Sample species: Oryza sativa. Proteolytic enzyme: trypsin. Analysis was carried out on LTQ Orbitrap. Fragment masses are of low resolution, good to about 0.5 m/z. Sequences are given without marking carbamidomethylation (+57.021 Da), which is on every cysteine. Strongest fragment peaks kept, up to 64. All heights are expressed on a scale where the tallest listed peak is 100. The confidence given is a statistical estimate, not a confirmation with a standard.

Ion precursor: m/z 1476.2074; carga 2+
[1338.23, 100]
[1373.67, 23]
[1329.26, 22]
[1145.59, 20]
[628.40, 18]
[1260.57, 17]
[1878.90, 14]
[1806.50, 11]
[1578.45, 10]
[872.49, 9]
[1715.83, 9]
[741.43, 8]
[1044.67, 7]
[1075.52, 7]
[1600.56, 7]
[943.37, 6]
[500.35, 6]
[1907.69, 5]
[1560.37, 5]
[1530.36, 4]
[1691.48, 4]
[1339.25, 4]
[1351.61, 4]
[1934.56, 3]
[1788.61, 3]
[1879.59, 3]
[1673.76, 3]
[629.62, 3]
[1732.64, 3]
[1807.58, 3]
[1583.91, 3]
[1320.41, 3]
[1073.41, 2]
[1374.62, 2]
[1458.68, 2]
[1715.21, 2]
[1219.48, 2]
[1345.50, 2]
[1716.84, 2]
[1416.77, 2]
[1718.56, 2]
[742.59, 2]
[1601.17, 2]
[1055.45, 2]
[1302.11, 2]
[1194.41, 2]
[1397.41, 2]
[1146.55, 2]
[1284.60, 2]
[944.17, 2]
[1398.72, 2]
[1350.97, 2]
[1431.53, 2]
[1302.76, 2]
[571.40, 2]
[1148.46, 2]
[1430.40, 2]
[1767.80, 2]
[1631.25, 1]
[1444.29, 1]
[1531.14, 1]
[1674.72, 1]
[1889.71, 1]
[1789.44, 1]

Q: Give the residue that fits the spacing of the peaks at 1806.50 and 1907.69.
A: The observed gap, 101.19, agrees with the residue mass of threonine (T), 101.05.

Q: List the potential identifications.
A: YIPSNTFSYYDQVLDTTAMLGAVPER
Confidence: 0.99
Alternatives: -

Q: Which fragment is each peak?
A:
ion	m/z
y4	500.35
y6	628.40
y7	741.43
y8	872.49
y9	943.37
y10	1044.67
y11	1145.59
y12	1260.57
y13	1373.67
y16	1715.83
y17	1878.90
y24++	1338.23
b9	1073.41
b11	1351.61
b13	1578.45
b15	1806.50
b16	1907.69
y15-NH3	1583.91
y24-H2O++	1329.26
b10-NH3	1219.48
b14-H2O	1673.76
b15-H2O	1788.61
y7 13C	742.59
y9 13C	944.17
y11 13C	1146.55
y13 13C	1374.62
y16 13C	1716.84
b15-H2O 13C	1789.44
b15 13C	1807.58

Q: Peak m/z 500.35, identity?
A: The identity of the m/z 500.35 peak is y4: the last 4 residues (VPER), charge 1+.

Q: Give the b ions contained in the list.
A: b9, b11, b13, b15 and b16.

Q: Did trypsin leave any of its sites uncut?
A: No, none.

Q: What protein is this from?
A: 5-methyltetrahydropteroyltriglutamate--homocysteine methyltransferase 2 (Os12g0624000, Q2QLY4), residues 56 to 81.